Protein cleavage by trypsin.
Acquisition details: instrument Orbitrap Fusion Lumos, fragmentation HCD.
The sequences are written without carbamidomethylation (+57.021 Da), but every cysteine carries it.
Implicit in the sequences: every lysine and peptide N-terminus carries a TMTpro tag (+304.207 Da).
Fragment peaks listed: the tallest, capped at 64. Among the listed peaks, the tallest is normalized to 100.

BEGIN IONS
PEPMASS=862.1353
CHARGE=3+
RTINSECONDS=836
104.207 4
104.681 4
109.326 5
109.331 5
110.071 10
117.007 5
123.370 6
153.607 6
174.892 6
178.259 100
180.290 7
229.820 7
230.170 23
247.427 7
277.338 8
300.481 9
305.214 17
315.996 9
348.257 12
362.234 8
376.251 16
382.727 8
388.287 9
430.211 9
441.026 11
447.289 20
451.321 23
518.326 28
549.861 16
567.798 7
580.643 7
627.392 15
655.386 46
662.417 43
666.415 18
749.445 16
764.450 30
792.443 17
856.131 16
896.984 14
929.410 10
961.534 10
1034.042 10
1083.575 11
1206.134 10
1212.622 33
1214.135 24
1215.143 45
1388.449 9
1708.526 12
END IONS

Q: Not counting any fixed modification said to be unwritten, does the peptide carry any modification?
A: No reportable modification.

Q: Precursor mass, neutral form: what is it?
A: Result 2583.384 Da; calc: (m/z − 1.00728) × 3.

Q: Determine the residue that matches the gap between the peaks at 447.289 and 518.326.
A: The difference is 71.037, which corresponds to alanine (A), residue mass 71.037.

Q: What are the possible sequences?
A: {"AAAHHYGAQCDKTNK": "confident, 99%"}

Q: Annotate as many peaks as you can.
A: 655.39 = b4, 764.45 = a5, 518.33 = b3, 451.32 = y1, 447.29 = b2, 666.42 = y3, 792.44 = b5, 305.21 = cleaved tag, 549.86 = y4^2, 856.13 = p-H2O^3, 376.25 = b1, 627.39 = a4, 896.98 = y10^2, 348.26 = a1, 1083.58 = b8, 110.07 = immonium H, 1034.04 = y12^2

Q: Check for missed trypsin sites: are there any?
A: The number of missed sites is 1: after K12.

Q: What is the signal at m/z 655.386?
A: The peak at m/z 655.386 is the ion b4, which here means the first 4 residues (AAAH), charge 1+.